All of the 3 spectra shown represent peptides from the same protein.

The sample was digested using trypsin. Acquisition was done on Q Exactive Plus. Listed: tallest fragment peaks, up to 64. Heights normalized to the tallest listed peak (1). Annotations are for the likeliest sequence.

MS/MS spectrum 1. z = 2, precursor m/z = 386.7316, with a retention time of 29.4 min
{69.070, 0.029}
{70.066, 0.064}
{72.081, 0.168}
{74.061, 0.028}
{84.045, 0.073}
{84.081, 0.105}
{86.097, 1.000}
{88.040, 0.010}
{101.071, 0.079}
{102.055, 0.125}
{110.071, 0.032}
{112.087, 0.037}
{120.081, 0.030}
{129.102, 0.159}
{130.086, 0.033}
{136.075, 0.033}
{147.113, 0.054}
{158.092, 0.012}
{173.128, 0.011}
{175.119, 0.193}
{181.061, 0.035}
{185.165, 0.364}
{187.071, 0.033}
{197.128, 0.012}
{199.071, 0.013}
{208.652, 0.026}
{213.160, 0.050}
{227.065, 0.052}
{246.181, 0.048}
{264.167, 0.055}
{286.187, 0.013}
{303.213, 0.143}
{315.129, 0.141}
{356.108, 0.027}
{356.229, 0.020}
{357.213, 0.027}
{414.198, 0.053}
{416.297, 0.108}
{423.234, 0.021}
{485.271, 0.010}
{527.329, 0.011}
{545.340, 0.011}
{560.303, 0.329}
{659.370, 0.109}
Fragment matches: 147.113 is y1; 246.181 is y2; 560.303 is y5; 659.370 is y6; 213.160 is b2; 129.102 is y1-H2O; 130.086 is y1-NH3; 356.229 is y3-H2O; 357.213 is y3-NH3; 485.271 is y4-H2O; 185.165 is a2; 187.071 is int(GE); 315.129 is int(GEQ); 414.198 is int(VGEQ); 72.081 is immonium V; 84.045 is immonium E-H2O; 84.081 is immonium K-NH3; 86.097 is immonium L/I; 101.071 is immonium Q; 102.055 is immonium E
What it could be:
1. IVGEQVK, probability 0.95

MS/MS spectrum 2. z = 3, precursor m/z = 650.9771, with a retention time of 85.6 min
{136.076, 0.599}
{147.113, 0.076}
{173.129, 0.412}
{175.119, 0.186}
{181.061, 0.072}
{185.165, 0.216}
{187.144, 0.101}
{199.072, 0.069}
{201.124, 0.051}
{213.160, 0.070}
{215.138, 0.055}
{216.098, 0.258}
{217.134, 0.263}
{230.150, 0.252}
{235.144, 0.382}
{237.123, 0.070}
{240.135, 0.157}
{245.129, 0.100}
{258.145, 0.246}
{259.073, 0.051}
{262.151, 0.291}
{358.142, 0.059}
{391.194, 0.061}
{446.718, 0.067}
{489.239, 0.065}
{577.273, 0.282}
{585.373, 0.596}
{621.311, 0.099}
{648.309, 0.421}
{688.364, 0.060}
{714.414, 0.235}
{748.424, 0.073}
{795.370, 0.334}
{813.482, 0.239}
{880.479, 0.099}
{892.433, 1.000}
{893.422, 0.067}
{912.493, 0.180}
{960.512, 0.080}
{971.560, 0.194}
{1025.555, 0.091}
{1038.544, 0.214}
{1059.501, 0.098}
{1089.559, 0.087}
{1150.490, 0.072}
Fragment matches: 175.119 is y1; 262.151 is y2; 391.194 is y3; 577.273 is y4; 648.309 is y5; 892.433 is y7; 446.718 is y7++; 216.098 is b2; 1059.501 is b9; 199.072 is b2-NH3
What it could be:
1. SQTLEKNEEPFAWESR, probability 0.99
Likely also present: VLEM(+15.99)VEPLVTR, charge 2, m/z 651.36; its peaks: 213.160 is b2; 489.239 is b4; 585.373 is y5; 714.414 is y6; 813.482 is y7; 1089.559 is y9

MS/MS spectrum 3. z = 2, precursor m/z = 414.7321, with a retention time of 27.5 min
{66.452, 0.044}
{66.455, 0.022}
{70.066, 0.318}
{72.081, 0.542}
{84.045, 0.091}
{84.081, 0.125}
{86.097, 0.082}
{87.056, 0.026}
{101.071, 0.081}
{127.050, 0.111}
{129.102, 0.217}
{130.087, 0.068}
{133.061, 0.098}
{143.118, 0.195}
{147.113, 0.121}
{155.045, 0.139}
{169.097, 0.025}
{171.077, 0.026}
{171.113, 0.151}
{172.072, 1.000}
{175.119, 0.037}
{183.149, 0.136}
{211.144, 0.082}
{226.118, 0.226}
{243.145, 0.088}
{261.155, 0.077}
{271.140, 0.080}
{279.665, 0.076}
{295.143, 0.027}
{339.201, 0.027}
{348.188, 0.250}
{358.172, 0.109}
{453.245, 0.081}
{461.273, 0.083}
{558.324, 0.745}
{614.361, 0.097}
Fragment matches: 147.113 is y1; 261.155 is y2; 348.188 is y3; 461.273 is y4; 558.324 is y5; 279.665 is y5++; 172.072 is b2; 271.140 is b3; 129.102 is y1-H2O; 130.087 is y1-NH3; 155.045 is b2-NH3; 243.145 is a3; 183.149 is int(PI-CO); 211.144 is int(PI); 70.066 is immonium P; 72.081 is immonium V; 84.081 is immonium K-NH3; 86.097 is immonium L/I; 87.056 is immonium N
What it could be:
1. GNVPISNK, probability 0.99

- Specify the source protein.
  Tudor staphylococcal nuclease, putative (PBANKA_0912300, A0A509ALU8).

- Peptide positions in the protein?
  SQTLEKNEEPFAWESR (47-62), IVGEQVK (420-426), GNVPISNK (470-477).

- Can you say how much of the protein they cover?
  Sequence coverage: 31/1013 residues, 3%.